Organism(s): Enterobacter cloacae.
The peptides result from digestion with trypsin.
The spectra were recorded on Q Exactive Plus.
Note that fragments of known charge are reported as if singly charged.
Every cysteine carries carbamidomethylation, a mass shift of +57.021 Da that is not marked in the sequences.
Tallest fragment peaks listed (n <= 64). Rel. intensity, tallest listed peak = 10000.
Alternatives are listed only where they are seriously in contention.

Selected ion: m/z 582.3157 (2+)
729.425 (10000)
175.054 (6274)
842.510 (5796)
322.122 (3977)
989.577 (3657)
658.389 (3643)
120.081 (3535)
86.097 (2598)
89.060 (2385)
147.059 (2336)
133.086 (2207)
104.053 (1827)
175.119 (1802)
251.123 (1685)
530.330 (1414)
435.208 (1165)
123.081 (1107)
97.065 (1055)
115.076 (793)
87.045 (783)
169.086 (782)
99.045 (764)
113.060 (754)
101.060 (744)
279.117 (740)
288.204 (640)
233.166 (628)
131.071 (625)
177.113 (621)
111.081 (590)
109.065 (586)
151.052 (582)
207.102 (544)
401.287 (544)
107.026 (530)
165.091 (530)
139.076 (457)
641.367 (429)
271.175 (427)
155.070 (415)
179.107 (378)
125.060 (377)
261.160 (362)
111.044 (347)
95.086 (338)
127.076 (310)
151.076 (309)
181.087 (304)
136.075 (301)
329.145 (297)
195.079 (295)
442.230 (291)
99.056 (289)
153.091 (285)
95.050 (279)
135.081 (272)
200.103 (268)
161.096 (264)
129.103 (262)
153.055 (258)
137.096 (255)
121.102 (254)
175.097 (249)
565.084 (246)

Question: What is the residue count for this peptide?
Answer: The peptide is 9 residues long.

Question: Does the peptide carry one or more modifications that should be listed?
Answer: Yes, carbamylation on the N-terminus.

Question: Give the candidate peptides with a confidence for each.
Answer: [Carbamyl]-MFLAQEIIR
How sure: 90%

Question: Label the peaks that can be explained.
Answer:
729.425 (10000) y6
175.054 (6274) b1
842.510 (5796) y7
322.122 (3977) b2
989.577 (3657) y8
658.389 (3643) y5
120.081 (3535) Imm-F
86.097 (2598) Imm-L/I
89.060 (2385) unassigned
147.059 (2336) a1
133.086 (2207) unassigned
104.053 (1827) Imm-M
175.119 (1802) y1
251.123 (1685) unassigned
530.330 (1414) y4
435.208 (1165) b3
123.081 (1107) unassigned
97.065 (1055) unassigned
115.076 (793) unassigned
87.045 (783) unassigned
169.086 (782) unassigned
99.045 (764) unassigned
113.060 (754) unassigned
101.060 (744) unassigned
279.117 (740) unassigned
288.204 (640) y2
233.166 (628) internal FL-CO
131.071 (625) unassigned
177.113 (621) unassigned
111.081 (590) unassigned
109.065 (586) unassigned
151.052 (582) unassigned
207.102 (544) unassigned
401.287 (544) y3
107.026 (530) unassigned
165.091 (530) unassigned
139.076 (457) unassigned
641.367 (429) y5-NH3
271.175 (427) y2-NH3
155.070 (415) unassigned
179.107 (378) unassigned
125.060 (377) unassigned
261.160 (362) internal FL
111.044 (347) unassigned
95.086 (338) unassigned
127.076 (310) unassigned
151.076 (309) unassigned
181.087 (304) unassigned
136.075 (301) unassigned
329.145 (297) internal AQE
195.079 (295) unassigned
442.230 (291) internal LAQE
99.056 (289) unassigned
153.091 (285) unassigned
95.050 (279) unassigned
135.081 (272) unassigned
200.103 (268) internal AQ
161.096 (264) unassigned
129.103 (262) unassigned
153.055 (258) unassigned
137.096 (255) unassigned
121.102 (254) unassigned
175.097 (249) unassigned
565.084 (246) unassigned

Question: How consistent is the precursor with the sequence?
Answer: 0.0 ppm, based on a calculated m/z of 582.3157.